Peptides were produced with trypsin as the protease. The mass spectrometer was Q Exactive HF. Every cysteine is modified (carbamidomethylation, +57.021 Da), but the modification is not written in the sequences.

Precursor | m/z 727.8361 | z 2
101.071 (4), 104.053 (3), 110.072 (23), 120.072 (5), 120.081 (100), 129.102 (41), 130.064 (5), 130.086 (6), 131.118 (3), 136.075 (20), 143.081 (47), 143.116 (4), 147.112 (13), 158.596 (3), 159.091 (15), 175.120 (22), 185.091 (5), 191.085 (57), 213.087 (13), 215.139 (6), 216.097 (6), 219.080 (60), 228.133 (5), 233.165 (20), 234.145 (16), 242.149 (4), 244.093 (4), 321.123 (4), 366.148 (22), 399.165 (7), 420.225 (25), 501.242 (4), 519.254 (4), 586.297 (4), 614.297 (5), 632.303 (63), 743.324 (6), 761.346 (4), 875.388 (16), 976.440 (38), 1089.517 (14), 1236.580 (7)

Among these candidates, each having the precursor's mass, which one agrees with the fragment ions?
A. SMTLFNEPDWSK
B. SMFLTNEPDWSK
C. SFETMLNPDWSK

Chosen: B (SMFLTNEPDWSK). b and y ions matched: 8 for A, 11 for B and 4 for C.

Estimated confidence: confident, 99%
Marked peaks:
m/z 104.053: immonium M
m/z 120.081: immonium F
m/z 129.102: y1-H2O
m/z 130.086: y1-NH3
m/z 147.112: y1
m/z 159.091: immonium W
m/z 185.091: internal-PD-CO
m/z 191.085: a2
m/z 213.087: internal-PD
m/z 215.139: internal-LT
m/z 216.097: internal-TN
m/z 219.080: b2
m/z 234.145: y2
m/z 244.093: internal-NE
m/z 366.148: b3
m/z 399.165: internal-PDW
m/z 420.225: y3
m/z 614.297: y5-H2O
m/z 632.303: y5
m/z 761.346: y6
m/z 875.388: y7
m/z 976.440: y8
m/z 1089.517: y9
m/z 1236.580: y10